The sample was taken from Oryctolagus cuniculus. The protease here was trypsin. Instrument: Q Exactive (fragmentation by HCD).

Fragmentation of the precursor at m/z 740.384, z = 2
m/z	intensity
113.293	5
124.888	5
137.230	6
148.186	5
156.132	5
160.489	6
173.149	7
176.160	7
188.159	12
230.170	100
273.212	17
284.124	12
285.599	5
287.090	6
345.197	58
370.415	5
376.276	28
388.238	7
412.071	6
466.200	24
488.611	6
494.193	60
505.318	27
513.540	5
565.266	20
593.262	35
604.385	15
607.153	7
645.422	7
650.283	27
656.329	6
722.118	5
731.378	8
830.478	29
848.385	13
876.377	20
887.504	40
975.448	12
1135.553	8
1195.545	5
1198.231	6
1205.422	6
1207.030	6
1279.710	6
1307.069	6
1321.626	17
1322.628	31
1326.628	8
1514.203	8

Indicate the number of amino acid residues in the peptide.
Residue count: 9.

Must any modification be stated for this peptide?
Yes, the peptide carries a TMT 6/10/11-plex tag on the N-terminus, methylthio (MMTS) blocking on C2 and a TMT 6/10/11-plex tag on K9.

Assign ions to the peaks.
230.170  intact tag
284.124  int(GPE)
345.197  b1
376.276  y1
466.200  a2
494.193  b2
505.318  y2
565.266  a3
593.262  b3
604.385  y3
650.283  b4
731.378  precursor-H2O^2+
830.478  y5
848.385  a6
876.377  b6
887.504  y6
975.448  b7

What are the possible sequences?
[+229.1629]-DC[+45.9877]VGPEVEK[+229.1629]
Assignment confidence: 99%